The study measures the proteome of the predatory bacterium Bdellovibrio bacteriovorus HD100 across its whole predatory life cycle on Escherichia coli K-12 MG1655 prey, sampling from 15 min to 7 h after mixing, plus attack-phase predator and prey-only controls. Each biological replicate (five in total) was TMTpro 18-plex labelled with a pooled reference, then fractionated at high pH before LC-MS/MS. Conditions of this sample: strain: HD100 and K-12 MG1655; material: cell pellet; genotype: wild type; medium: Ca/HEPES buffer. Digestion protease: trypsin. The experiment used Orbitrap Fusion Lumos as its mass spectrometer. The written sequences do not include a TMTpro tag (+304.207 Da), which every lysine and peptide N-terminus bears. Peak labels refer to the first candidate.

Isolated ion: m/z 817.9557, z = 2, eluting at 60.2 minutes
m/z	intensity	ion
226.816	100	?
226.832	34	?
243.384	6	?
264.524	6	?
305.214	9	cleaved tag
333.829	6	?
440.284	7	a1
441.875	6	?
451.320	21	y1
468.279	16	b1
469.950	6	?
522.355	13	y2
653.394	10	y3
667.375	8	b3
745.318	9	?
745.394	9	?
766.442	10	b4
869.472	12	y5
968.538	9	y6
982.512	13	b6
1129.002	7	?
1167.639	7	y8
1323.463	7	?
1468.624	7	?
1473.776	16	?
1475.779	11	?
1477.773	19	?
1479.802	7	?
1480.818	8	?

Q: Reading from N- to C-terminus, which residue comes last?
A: Lysine [K].

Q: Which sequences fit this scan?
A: YQAVTDMAK (confident, 99%)

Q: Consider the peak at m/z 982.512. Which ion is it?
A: Assignment for m/z 982.512: b6, i.e. the first 6 residues (YQAVTD), charge 1+.

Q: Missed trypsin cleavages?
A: Missed cleavages: none.